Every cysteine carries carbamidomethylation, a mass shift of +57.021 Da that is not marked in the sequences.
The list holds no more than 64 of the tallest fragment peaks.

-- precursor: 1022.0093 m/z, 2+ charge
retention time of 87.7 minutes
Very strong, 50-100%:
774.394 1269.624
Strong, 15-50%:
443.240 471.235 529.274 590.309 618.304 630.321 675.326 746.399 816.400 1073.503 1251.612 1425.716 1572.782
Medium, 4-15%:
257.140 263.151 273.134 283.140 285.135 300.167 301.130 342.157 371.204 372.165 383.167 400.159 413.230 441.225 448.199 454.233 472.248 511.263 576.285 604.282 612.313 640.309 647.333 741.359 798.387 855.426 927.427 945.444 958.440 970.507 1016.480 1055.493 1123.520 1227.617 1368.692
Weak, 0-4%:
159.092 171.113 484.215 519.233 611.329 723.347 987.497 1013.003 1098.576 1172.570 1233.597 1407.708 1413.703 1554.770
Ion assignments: 300.167 is y2 +H[+15.9949]K, 371.204 is y3 +A, 472.248 is y4 +T, 529.274 is y5 +G, 630.321 is y6 +T, 816.400 is y7 +W, 945.444 is y8 +E, 1016.480 is y9 +A, 1073.503 is y10 +G, 1172.570 is y11 +V, 1269.624 is y12 +P, 1368.692 is y13 +V, 1425.716 is y14 +G, 1572.782 is y15 +F, 855.426 is y16^2+ +H, 171.113 is b2 +VA, 471.235 is b4 +YH, 618.304 is b5 +F, 675.326 is b6 +G, 774.394 is b7 +V, 970.507 is b9 +PV, 1098.576 is b11 +GA, 1227.617 is b12 +E, 1413.703 is b13 +W, 283.140 is y2-17, 511.263 is y5-18, 612.313 is y6-18, 798.387 is y7-18, 927.427 is y8-18, 1055.493 is y10-18, 1251.612 is y12-18, 1407.708 is y14-18, 1554.770 is y15-18, 443.240 is a4, 590.309 is a5, 647.333 is a6, 746.399 is a7, 1013.003 is prec-18^2+, 257.140 is int HF-28, 273.134 is int YH-28, 285.135 is int HF, 301.130 is int YH, 342.157 is int HFG, 372.165 is int AYH, 383.167 is int GTAH[+15.9949], 441.225 is int HFGV, 448.199 is int YHF, 454.233 is int PVGAE, 519.233 is int AYHF, 640.309 is int PVGAEW, 159.092 is Imm-W
Assignment: VAYHFGVPVGAEWTGTAH[+15.9949]K
Posterior probability: 75%
Next best: none close
Neutral mass: 2042.004 Da

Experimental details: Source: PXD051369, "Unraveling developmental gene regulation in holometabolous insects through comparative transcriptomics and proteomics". Taxonomy: Bombyx mori. Experimental condition: material: whole animal; time: egg, freshly laid (white); stage: egg. Proteins were cut into peptides with trypsin. For these measurements the instrument was Orbitrap Exploris 480 and fragmentation was done by HCD.